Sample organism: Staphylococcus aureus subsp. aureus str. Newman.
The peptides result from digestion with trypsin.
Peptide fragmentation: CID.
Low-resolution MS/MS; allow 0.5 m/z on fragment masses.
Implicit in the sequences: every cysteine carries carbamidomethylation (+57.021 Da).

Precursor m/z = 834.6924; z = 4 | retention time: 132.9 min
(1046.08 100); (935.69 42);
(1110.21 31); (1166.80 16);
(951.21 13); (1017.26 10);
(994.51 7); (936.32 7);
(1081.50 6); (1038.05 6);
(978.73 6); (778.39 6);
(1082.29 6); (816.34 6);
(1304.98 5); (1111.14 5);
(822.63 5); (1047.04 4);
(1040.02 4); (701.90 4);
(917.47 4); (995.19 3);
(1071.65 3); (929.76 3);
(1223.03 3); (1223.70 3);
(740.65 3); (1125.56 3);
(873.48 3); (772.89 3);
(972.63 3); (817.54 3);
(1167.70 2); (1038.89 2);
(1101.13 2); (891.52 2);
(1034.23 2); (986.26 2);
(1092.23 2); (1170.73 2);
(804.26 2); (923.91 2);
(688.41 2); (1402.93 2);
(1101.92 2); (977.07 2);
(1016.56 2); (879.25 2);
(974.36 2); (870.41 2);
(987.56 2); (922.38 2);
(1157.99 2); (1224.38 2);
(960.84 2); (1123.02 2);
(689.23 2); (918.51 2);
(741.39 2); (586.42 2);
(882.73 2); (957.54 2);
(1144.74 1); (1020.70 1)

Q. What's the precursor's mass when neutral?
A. Neutral mass = 4 × (m/z − 1.00728) = 3334.740 Da.

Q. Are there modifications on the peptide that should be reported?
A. Affirmative: a heavy SILAC label on K24 and a heavy SILAC label on K31.

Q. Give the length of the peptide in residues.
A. Number of residues: 31.

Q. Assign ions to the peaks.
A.
951.21 → y(17)^2+
994.51 → y(18)^2+ +S
1038.05 → y(19)^2+ +S
1081.50 → y(20)^2+ +S
1110.21 → y(21)^2+ +G
1166.80 → y(22)^2+ +L
1304.98 → y(24)^2+ +YI
935.69 → y(26)^3+ +PV
1017.26 → y(28)^3+ +DE
1046.08 → y(29)^3+ +S
891.52 → b(8)
873.48 → b(8)-H2O

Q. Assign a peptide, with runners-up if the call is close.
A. SLSDEPVYILGSSSGSIVAMHVLK(+8)DYPEVVK(+8)
Conf.: 99%

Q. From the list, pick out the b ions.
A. b8.

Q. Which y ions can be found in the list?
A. y17, y18, y19, y20, y21, y22, y24, y26, y28 and y29.

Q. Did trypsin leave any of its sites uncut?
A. No, none.